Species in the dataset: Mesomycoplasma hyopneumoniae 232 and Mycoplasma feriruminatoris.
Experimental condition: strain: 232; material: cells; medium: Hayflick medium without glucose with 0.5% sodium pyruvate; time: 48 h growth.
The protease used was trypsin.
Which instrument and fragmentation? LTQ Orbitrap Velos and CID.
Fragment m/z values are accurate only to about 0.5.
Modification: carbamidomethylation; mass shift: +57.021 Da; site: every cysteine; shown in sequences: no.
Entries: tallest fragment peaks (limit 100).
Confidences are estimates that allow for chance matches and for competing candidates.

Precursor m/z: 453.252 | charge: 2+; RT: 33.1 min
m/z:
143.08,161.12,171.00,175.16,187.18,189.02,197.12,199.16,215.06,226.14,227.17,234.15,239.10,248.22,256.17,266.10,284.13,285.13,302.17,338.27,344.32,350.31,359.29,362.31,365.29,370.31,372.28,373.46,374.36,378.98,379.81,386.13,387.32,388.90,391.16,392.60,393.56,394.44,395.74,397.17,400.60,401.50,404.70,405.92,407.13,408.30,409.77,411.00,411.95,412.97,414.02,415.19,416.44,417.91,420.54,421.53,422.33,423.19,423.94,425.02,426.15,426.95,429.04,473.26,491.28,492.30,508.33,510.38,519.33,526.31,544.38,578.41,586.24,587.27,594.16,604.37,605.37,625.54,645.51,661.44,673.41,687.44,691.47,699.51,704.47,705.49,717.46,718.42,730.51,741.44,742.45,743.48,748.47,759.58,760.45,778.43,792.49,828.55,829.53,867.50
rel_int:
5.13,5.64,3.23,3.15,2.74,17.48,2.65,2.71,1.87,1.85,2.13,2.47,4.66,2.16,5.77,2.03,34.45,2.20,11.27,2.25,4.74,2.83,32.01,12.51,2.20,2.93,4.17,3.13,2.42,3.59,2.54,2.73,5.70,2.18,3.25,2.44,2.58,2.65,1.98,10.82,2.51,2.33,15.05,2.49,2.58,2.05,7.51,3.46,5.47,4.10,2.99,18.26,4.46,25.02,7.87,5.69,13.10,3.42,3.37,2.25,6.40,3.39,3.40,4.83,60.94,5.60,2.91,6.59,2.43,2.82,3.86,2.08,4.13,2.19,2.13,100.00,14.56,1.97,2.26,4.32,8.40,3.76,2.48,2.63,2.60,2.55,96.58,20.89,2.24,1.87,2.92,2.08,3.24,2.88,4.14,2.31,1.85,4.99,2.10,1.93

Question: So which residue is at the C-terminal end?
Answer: Lysine, written K.

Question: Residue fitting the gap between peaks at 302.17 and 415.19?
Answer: Gap: 113.02 | Match: leucine or isoleucine (L/I) | Residue mass: 113.08

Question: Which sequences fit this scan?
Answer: STLLENTK (confidence 99%)

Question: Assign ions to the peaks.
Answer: y2+ at 248.22, y3+ at 362.31, y4+ at 491.28, y5+ at 604.37, y6+ at 717.46, y6++ at 359.29, b2+ at 189.02, b3+ at 302.17, b4+ at 415.19, b5+ at 544.38, y4-H2O+ at 473.26, b3-H2O+ at 284.13, b4-H2O+ at 397.17, b5-H2O+ at 526.31, b7-H2O+ at 741.44, a2+ at 161.12, y4+ 13C at 492.30, y5+ 13C at 605.37, y6+ 13C at 718.42

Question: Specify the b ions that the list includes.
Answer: b2, b3, b4 and b5.

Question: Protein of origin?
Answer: ABC transporter ATP binding protein (mhp021, Q602C9, Mesomycoplasma hyopneumoniae), residues 441 to 448.

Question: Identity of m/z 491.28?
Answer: m/z 491.28 is identified as y4+, representing the last 4 residues (ENTK), charge 1+.

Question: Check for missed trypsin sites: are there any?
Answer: No missed cleavages.